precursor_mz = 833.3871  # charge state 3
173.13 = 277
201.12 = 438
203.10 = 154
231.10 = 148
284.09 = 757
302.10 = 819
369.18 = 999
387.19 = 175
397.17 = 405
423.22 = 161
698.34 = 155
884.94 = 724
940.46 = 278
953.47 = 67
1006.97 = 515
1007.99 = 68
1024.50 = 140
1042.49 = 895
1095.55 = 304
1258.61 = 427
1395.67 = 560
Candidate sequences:
#1 EGDIADEPYIHYAASMQALFEK: 90%
Modifications: none; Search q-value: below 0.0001; Protein: Carbamoyltransferase (PP_4944, Q88D83); Location: 272-293; Species: Pseudomonas putida; Observed mass: 2497.139 Da; Order taken from the database: E1-D3, D6-E7, P8-I10, S15-L19, F20-K22
Fragment ions:
284.09	b_3-18
302.10	b_3
397.17	b_4-18
423.22	y_3
698.34	y_12^2
884.94	y_15^2
940.46	y_16-18^2
953.47	y_8
1006.97	y_17^2
1024.50	y_9
1042.49	y_18^2
1095.55	y_10
1258.61	y_11
1395.67	y_12

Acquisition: organism=Pseudomonas putida KT2440. Conditions of this sample: strain: PaW85 (KT2440 isogenic); material: whole cells; genotype: wild type; medium: M9 glucose + casamino acids; time: mid-log phase. The proteins had been digested by trypsin. MS/MS acquired on LTQ Orbitrap XL.